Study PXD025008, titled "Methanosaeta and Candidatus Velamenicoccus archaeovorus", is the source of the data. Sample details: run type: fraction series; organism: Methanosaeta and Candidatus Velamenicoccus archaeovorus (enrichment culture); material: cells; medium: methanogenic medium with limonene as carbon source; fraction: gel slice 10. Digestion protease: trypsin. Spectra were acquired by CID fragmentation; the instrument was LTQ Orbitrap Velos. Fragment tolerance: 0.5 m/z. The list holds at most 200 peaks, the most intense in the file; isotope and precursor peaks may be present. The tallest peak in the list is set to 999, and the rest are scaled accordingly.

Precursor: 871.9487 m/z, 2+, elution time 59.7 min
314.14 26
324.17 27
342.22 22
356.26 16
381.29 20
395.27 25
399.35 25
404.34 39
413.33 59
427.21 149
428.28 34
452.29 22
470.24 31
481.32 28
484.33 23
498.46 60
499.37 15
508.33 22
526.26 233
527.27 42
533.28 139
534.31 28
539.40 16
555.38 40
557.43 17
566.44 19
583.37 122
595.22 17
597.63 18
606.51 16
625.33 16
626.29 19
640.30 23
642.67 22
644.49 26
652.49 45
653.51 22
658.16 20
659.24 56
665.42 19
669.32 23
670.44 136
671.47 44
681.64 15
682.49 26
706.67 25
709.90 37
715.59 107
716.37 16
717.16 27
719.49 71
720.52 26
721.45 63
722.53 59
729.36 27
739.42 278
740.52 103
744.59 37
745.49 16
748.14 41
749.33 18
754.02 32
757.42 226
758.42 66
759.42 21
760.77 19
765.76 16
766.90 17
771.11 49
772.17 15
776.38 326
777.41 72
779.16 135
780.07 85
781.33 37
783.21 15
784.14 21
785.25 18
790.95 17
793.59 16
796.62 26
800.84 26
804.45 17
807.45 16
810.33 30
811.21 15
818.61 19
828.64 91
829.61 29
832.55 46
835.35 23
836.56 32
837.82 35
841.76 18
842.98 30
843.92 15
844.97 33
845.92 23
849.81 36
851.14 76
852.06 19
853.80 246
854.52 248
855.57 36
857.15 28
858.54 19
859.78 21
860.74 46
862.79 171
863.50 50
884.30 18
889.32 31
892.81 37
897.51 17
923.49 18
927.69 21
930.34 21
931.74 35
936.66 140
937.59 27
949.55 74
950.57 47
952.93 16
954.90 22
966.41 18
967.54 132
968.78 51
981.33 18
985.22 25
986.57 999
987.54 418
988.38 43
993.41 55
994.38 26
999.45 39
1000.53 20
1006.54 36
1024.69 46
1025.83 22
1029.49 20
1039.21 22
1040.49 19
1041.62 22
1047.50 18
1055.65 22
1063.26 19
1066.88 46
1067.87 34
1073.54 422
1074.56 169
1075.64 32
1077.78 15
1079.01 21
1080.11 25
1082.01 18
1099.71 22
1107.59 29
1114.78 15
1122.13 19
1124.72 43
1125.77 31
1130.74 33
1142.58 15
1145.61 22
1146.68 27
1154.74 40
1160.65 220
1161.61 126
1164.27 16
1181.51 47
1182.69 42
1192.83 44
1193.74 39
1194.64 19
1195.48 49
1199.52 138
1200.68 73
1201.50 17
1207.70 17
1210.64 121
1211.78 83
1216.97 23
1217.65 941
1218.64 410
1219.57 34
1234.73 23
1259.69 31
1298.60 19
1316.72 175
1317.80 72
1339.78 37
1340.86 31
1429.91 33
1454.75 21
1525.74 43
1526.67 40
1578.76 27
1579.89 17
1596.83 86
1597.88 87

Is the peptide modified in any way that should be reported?
No, there is none to report.

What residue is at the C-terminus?
That is lysine (K).

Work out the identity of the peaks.
314.14  b3+
399.35  a4+
404.34  y4+
427.21  b4+
428.28  b4+ isotope
508.33  b5-H2O+
526.26  b5+
527.27  b5+ isotope
533.28  y5+
534.31  y5+ isotope
555.38  a6+
583.37  b6+
652.49  b7-H2O+
653.51  b7-H2O+ isotope
670.44  b7+
671.47  b7+ isotope
715.59  y14++
719.49  y6+
720.52  y6+ isotope
739.42  b8-H2O+
740.52  b8-H2O+ isotope
757.42  b8+
776.38  y7+
777.41  y7+ isotope
854.52  b9+
855.57  b9+ isotope
862.79  precursor-H2O++
949.55  b10-H2O+
950.57  b10-H2O+ isotope
967.54  b10+
986.57  y9+
987.54  y9+ isotope
1006.54  b11-H2O+
1073.54  y10+
1074.56  y10+ isotope
1160.65  y11+
1161.61  y11+ isotope
1199.52  y12-H2O+
1200.68  y12-H2O+ isotope
1210.64  b12+
1211.78  b12+ isotope
1217.65  y12+
1218.64  y12+ isotope
1316.72  y13+
1317.80  y13+ isotope
1339.78  b13+
1340.86  b13+ isotope
1454.75  b14+
1525.74  b15+
1526.67  b15+ isotope
1578.76  b16-H2O+
1579.89  b16-H2O+ isotope
1596.83  b16+
1597.88  b16+ isotope

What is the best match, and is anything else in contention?
AIELVGSSPIGWEDAAK, 99%

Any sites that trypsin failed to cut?
Missed cleavages: none.

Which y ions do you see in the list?
y4, y5, y6, y7, y9, y10, y11, y12, y13 and y14.